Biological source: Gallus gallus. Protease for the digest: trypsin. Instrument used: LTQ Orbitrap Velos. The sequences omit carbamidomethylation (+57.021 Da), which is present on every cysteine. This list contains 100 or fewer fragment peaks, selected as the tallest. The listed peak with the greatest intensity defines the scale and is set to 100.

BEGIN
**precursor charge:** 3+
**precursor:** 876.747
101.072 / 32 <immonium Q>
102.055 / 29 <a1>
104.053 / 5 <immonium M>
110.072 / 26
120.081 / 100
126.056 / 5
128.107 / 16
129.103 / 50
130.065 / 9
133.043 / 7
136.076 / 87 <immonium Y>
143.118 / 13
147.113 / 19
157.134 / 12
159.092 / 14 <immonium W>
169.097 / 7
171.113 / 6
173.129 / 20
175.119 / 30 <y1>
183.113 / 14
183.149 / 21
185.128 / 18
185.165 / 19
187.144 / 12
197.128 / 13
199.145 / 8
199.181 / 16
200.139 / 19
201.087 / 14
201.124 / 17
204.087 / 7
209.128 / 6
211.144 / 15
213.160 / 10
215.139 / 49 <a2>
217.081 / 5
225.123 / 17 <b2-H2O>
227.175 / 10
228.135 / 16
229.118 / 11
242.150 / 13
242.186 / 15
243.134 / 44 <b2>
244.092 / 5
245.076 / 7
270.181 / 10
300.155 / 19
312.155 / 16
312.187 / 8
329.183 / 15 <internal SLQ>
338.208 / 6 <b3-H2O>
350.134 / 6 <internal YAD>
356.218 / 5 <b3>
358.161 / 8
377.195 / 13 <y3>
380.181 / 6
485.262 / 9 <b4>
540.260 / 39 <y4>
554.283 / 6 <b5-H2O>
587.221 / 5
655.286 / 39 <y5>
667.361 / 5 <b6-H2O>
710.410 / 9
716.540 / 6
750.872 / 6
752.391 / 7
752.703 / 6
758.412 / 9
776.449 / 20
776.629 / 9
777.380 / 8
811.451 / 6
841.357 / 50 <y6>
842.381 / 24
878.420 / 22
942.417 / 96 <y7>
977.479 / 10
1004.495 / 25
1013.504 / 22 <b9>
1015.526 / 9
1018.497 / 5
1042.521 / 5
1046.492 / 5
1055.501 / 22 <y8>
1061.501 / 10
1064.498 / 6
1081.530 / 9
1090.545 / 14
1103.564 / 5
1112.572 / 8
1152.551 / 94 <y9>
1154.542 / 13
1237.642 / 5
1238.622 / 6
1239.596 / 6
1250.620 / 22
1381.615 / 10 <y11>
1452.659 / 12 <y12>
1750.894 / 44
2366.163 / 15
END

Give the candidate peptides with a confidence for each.
EILESLQAEYADNPLTWDYMAR, 0.99